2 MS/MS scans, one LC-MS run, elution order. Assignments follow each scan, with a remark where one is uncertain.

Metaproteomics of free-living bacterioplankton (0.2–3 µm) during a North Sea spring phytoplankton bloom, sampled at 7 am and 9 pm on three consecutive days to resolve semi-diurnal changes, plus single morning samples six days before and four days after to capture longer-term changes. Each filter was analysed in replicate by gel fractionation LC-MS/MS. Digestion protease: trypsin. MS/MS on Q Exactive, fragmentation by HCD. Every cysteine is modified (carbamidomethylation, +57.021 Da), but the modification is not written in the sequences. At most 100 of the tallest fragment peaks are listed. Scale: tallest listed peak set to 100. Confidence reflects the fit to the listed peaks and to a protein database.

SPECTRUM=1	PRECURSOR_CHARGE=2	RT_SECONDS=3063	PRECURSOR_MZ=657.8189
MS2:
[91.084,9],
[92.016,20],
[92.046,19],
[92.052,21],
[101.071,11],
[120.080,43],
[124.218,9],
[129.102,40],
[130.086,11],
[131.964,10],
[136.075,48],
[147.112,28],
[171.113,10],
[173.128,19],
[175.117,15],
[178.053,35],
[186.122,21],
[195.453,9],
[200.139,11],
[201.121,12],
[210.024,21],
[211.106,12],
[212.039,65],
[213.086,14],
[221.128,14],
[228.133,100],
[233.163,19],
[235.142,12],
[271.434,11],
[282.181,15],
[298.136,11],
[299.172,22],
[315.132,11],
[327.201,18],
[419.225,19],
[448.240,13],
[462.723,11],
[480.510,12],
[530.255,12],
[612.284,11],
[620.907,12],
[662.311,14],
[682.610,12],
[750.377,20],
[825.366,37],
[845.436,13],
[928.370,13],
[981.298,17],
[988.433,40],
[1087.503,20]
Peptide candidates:
1) INVYYNEASGGK (0.95)
Interpreted peaks:
228.13 → b2+
136.08 → immonium Y
129.10 → y1-H2O+
988.43 → y9+
825.37 → y8+
147.11 → y1+
186.12 → y2-H2O+
1087.50 → y10+
419.23 → y5+
327.20 → b3+
662.31 → y7+
530.26 → y6-H2O+
211.11 → b2-NH3+
130.09 → y1-NH3+
200.14 → a2+

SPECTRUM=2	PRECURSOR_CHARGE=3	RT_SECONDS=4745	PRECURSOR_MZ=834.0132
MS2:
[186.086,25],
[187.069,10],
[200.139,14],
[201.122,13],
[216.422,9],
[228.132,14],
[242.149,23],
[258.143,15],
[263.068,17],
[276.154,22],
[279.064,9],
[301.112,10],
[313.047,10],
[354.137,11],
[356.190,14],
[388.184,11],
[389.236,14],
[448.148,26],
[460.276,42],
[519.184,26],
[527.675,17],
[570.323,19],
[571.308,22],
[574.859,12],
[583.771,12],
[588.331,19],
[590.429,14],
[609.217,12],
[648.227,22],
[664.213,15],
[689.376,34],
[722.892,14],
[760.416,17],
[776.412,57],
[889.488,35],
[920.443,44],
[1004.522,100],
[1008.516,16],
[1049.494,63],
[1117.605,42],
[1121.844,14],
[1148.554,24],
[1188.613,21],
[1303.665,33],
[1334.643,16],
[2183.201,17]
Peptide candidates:
1) NADMSEDM(ox)QQDAIDCATQALEK (0.55)
2) NADM(ox)SEDMQQDAIDCATQALEK (0.45)
Interpreted peaks for the leading candidate:
920.44 → y8+
460.28 → y4+
689.38 → y6+
448.15 → internal-DCAT
519.18 → b5+
186.09 → b2+
1148.55 → y10+
571.31 → y5-NH3+
276.15 → y2+
648.23 → b6+
588.33 → y5+
570.32 → y5-H2O+
760.42 → y7+
258.14 → y2-H2O+
389.24 → y3+
301.11 → b3+